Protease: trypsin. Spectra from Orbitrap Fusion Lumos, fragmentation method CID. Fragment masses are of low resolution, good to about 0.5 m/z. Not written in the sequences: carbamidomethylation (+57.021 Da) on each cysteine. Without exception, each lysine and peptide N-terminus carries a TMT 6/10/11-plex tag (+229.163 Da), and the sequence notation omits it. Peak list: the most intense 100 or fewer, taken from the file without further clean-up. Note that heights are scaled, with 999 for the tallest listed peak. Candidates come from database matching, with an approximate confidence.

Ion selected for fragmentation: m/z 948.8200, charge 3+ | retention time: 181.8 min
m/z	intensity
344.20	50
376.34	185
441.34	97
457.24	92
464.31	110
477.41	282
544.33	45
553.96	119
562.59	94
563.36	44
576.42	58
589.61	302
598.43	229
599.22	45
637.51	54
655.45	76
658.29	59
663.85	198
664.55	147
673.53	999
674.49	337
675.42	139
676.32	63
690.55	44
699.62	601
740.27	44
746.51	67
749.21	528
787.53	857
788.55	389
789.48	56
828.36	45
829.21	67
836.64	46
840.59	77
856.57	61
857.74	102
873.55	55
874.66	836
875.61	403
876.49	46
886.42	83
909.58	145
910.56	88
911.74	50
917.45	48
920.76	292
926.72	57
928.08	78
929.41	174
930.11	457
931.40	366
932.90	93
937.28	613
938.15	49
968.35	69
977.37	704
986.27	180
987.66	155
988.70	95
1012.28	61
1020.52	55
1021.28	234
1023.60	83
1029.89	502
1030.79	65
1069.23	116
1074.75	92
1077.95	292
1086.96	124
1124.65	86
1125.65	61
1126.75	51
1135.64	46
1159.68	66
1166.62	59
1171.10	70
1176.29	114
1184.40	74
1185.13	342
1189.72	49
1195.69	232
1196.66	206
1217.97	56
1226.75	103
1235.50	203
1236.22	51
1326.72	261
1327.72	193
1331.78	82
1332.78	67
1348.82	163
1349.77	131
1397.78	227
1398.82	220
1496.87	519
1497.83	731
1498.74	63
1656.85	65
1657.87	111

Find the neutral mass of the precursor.
2843.438 Da, obtained as 3 × (m/z − 1.00728).

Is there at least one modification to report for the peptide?
No modifications to list.

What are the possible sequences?
1) SFPNAYNTAMAVCNSISNPVTK: high, 99%

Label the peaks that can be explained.
376.34: y(1)
477.41: y(2)
576.42: y(3)
673.53: y(4)
787.53: y(5)
874.66: y(6)
987.66: y(7)
1074.75: y(8)
1348.82: y(10)
464.31: b(2)
746.51: b(5)
909.58: b(6)
1023.60: b(7)
1124.65: b(8)
1195.69: b(9)
598.43: b(9) 2+
1326.72: b(10)
1397.78: b(11)
699.62: b(11) 2+
1496.87: b(12)
749.21: b(12) 2+
1656.85: b(13)
829.21: b(13) 2+
929.41: b(15) 2+
986.27: b(16) 2+
1029.89: b(17) 2+
1086.96: b(18) 2+
1235.50: b(21) 2+
655.45: y(4)-H2O
856.57: y(6)-H2O
1331.78: y(10)-NH3
690.55: b(11)-H2O 2+
920.76: b(15)-H2O 2+
977.37: b(16)-H2O 2+
1020.52: b(17)-H2O 2+
674.49: y(4) isotope
788.55: y(5) isotope
875.61: y(6) isotope
910.56: b(6) isotope
988.70: y(7) isotope
1125.65: b(8) isotope
1196.66: b(9) isotope
1327.72: b(10) isotope
1332.78: y(10)-NH3 isotope
1349.77: y(10) isotope
1398.82: b(11) isotope

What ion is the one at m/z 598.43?
m/z 598.43 corresponds to b(9) 2+, i.e. the first 9 residues (SFPNAYNTA), charge 2+.